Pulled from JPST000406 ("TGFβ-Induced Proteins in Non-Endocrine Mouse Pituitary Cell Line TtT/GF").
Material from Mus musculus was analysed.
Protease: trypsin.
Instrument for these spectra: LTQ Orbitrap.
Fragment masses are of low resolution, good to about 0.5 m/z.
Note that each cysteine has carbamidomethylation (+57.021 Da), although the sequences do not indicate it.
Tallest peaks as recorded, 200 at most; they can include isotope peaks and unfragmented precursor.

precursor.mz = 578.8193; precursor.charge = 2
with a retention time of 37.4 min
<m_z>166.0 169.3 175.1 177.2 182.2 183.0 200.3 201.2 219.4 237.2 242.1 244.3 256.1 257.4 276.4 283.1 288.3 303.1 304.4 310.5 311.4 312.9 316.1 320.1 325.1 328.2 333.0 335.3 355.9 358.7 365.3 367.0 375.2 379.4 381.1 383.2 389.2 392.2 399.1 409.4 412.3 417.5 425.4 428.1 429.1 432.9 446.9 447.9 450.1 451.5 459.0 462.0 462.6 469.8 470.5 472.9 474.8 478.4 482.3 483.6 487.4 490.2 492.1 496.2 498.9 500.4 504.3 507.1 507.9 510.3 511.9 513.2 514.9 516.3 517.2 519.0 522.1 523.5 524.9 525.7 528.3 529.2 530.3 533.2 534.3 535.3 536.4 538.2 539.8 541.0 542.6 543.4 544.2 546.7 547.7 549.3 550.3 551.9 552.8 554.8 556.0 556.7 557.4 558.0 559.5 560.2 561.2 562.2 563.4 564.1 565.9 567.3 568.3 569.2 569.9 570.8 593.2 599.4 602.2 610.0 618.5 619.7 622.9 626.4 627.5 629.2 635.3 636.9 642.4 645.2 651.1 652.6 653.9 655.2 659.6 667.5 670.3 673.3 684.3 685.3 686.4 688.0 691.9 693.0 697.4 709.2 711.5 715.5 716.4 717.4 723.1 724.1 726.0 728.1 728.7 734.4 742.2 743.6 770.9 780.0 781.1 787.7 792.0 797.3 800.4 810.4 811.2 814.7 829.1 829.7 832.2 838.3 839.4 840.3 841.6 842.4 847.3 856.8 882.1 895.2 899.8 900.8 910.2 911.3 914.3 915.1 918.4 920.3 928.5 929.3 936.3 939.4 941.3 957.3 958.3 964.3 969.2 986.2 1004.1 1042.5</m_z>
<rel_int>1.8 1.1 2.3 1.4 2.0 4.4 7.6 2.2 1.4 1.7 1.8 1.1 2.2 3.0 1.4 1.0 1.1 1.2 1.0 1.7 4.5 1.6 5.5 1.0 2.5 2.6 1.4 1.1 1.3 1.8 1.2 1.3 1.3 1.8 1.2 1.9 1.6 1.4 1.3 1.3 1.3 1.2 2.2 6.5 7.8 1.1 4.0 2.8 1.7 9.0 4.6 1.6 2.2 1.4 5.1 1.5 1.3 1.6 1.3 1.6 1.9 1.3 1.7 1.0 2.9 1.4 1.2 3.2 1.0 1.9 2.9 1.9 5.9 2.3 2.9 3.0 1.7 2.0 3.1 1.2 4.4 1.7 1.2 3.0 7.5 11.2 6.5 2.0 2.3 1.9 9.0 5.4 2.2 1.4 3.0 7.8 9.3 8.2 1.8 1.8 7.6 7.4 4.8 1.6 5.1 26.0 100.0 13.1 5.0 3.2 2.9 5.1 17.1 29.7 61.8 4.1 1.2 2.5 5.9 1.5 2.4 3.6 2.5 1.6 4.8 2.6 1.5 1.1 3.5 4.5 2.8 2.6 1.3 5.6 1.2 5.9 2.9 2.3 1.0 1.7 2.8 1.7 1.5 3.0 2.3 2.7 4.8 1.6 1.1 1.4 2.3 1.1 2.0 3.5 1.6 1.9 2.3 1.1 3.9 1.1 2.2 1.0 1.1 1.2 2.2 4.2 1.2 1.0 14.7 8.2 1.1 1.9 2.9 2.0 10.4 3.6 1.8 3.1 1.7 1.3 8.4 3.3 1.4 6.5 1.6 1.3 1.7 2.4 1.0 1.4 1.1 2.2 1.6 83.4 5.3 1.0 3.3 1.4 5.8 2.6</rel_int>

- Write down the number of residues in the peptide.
  Peptide length = 11 residues.

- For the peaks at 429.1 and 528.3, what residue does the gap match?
  With a residue mass of 99.1, valine (V) matches the gap of 99.2.

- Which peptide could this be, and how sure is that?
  {"AQGASDVVLYK[Label:13C(6)]": 0.99}

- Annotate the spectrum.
  y2+ 316.1
y3+ 429.1
y4+ 528.3
y5+ 627.5
y7+ 829.7
y9+ 957.3
b4+ 328.2
b7+ 629.2
b9+ 841.6
b2-NH3+ 183.0
precursor-H2O++ 569.9
y4+ isotope 529.2
b9+ isotope 842.4
y9+ isotope 958.3

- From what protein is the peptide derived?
  Phenylalanine--tRNA ligase beta subunit (Farsb, Q9WUA2), residues 54 to 64.

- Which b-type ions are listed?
  b4, b7 and b9.